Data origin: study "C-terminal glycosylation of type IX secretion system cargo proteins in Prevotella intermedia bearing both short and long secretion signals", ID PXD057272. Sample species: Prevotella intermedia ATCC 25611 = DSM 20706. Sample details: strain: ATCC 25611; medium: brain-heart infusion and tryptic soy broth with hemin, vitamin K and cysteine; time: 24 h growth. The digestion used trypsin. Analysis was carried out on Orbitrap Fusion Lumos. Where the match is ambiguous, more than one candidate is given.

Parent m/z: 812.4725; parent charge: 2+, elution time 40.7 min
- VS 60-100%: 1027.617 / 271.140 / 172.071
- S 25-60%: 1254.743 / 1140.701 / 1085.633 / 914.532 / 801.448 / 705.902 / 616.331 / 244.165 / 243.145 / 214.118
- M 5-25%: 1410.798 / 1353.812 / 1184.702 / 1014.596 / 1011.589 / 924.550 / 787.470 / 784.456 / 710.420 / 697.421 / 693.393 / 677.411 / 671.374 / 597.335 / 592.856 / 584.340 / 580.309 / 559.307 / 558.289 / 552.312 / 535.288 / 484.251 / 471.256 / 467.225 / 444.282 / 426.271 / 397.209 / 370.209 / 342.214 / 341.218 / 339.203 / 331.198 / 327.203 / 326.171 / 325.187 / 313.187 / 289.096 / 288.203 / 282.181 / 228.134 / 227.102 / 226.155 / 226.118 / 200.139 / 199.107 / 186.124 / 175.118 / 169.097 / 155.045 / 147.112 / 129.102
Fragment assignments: [(147.11, "y1 +K"), (244.17, "y2 +P"), (331.20, "y3 +S"), (444.28, "y4 +I"), (559.31, "y5 +D"), (616.33, "y6 +G"), (801.45, "y7 +K[Carbamidomethyl]"), (914.53, "y8 +L"), (1027.62, "y9 +I"), (1140.70, "y10 +I"), (1254.74, "y11 +N"), (1353.81, "y12 +V"), (677.41, "y12 2+"), (172.07, "b2 +GN"), (271.14, "b3 +V"), (370.21, "b4 +V"), (484.25, "b5 +N"), (597.34, "b6 +I"), (710.42, "b7 +I"), (129.10, "y1-H2O"), (226.16, "y2-H2O"), (313.19, "y3-H2O"), (426.27, "y4-H2O"), (155.05, "b2-NH3"), (467.23, "b5-NH3"), (580.31, "b6-NH3"), (693.39, "b7-NH3"), (243.15, "a3"), (342.21, "a4"), (186.12, "int. NV-CO"), (200.14, "int. NI-CO"), (214.12, "int. NV"), (228.13, "int. NI"), (327.20, "int. VNI"), (341.22, "int. NII"), (471.26, "int. LK[Carbamidomethyl]GD")]
Candidate: GNVVNIILK[Carbamidomethyl]GDISPK
Assignment confidence: tentative, 45%
Other contenders: GNVVNIILK[Carbamidomethyl]GDLSPK (tentative, 45%)
These differ only by I and L, which have the same mass.
Neutral mass: 1622.930 Da